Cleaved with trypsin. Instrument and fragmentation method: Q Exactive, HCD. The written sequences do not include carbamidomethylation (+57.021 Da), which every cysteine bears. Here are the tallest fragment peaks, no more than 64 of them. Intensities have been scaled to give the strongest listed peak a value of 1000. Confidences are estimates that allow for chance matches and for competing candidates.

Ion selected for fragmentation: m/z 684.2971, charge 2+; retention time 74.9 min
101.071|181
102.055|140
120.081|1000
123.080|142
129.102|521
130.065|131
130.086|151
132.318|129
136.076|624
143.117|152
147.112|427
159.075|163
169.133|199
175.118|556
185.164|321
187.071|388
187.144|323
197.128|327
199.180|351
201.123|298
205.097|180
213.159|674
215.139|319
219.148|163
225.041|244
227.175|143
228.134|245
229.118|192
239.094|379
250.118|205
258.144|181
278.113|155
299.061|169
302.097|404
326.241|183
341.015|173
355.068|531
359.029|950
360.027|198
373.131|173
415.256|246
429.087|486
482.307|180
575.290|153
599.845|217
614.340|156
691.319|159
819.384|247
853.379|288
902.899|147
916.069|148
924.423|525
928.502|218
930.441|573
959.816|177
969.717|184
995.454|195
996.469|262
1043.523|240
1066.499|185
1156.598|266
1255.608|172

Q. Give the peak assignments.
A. 175.118 y1 +R, 575.290 y4 +DWV, 853.379 y6 +YD, 924.423 y7 +A, 995.454 y8 +A, 1066.499 y9 +A, 187.071 b2 +AN(deam), 302.097 b3 +D, 373.131 b4 +A, 159.075 a2, 136.076 immonium Y

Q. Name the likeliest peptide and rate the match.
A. AN(deam)DAAAYDDWVR
Certainty: 0.98
Other possibilities: none found

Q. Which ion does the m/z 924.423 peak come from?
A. m/z 924.423 represents y7, namely the last 7 residues (AYDDWVR), charge 1+.